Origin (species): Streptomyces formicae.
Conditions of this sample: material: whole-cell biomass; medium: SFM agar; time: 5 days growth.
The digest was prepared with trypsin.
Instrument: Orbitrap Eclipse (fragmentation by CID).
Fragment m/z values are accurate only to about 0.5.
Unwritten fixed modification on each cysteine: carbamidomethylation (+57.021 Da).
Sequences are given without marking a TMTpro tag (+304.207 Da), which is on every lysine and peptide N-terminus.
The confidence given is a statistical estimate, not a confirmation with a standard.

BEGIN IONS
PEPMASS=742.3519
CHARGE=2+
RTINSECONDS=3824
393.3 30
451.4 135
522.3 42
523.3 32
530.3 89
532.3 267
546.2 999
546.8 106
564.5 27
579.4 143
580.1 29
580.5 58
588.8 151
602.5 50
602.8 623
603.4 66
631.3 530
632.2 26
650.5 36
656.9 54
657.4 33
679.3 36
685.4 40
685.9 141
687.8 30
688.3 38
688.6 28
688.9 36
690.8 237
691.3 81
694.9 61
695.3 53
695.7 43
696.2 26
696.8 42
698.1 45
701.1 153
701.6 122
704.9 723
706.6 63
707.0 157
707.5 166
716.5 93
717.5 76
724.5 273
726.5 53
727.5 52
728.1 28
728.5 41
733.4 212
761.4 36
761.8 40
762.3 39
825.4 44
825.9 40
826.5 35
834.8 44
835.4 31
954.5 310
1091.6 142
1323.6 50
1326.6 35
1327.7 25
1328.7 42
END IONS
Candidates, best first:
1. CVCTEHIGFG: 99%
Formula: C57[13C]7H99N15[15N]2O19S2 | Calculated mass: 1482.6920 Da | Mass error: -1.9 ppm | Cleavages seen: 8 of 9 | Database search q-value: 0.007 | Protein: Uncharacterized protein (KY5_4970, A0A291QEJ6) | Species: Streptomyces formicae | Measured neutral mass: 1482.689 Da
Labelled peaks: [(393.3, "y4+"), (530.3, "y5+"), (564.5, "b2+"), (724.5, "b3+"), (825.4, "b4+"), (954.5, "b5+"), (1091.6, "b6+"), (602.8, "b7++"), (631.3, "b8++"), (704.9, "b9++"), (546.2, "b6++ or b2-H2O+"), (733.4, "parent-H2O++")]